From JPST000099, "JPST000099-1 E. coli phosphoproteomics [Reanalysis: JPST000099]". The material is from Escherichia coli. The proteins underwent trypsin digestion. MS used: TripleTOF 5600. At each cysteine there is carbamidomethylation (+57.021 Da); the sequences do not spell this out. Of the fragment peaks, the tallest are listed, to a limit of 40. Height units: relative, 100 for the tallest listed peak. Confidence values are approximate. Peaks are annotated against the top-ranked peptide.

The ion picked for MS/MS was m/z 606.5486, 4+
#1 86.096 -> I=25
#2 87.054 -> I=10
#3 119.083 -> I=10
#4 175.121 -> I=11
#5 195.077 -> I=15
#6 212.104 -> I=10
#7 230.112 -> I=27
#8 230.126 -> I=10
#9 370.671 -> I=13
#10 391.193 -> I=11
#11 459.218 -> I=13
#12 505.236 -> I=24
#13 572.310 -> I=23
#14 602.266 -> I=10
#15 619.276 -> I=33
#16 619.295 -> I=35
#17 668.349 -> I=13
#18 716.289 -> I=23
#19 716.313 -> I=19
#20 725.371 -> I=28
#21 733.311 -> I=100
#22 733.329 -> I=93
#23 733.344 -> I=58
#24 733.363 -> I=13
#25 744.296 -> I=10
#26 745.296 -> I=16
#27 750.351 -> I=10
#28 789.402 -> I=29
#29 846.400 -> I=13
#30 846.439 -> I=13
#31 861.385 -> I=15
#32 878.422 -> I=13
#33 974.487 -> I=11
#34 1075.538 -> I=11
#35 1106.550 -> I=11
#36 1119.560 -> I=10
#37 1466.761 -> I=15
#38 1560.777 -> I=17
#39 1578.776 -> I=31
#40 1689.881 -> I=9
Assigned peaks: 86.10 immonium L/I | 175.12 y1 | 212.10 b2-H2O | 230.11 b2 | 391.19 y3 | 459.22 b4 | 505.24 y4 | 572.31 b5 | 619.28 y5 | 668.35 b11++ | 716.29 y6-NH3 | 725.37 b12++ | 733.33 y6 | 789.40 b13++ | 846.40 y7 | 1075.54 b9-H2O
Best hit: TQTQLQQQHLENQINNNSQ[Deamidated]R, highly likely, 85%; alternatively TQTQLQQQHLENQINNN[Deamidated]SQR, less likely, 10%
Same sequence; the site is what is uncertain.
Molecular formula: C97H159N35O38
Matched intensity: 45%
From protein: Uncharacterized protein YhhA (yhhA, P0ADX7)
Residues: 60-79
Protein's organism: Escherichia coli
Measured neutral mass: 2422.165 Da
Order not fixed by the main ion series: T1-Q2, T3-Q4, Q6-E11, S18-Q19